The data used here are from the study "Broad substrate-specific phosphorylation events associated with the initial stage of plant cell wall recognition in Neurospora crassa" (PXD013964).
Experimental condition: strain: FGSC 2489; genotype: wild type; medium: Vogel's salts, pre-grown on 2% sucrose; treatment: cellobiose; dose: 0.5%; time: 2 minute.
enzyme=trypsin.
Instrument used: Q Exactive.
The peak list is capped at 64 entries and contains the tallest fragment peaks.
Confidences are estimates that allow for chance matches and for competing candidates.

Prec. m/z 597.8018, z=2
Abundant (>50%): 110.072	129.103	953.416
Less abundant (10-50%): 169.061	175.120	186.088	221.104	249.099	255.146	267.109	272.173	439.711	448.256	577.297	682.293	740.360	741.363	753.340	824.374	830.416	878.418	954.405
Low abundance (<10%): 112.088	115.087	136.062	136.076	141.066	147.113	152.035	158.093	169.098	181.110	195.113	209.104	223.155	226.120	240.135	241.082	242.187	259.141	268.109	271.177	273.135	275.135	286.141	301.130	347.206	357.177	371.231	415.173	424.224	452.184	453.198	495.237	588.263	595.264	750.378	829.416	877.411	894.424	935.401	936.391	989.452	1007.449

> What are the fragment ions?
112.09	R-NH3 immonium
136.08	Y immonium
158.09	y(1)-NH3
175.12	y(1)
242.19	b(2)
255.15	y(2)-NH3
272.17	y(2)
371.23	b(3)
415.17	y(3)-NH3
595.26	y(4)
682.29	y(5)
753.34	y(6)
824.37	y(7)
935.40	y(8)-H2O
936.39	y(8)-NH3
953.42	y(8)

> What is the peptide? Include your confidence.
LKEAASYC[+57.0215]PR
Probability: 0.99

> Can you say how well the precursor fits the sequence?
Compared with the calculated m/z (597.8004), the error amounts to +2.3 ppm.

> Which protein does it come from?
Methionine synthase (NCU10020, Q7S0I6), residues 328 to 337.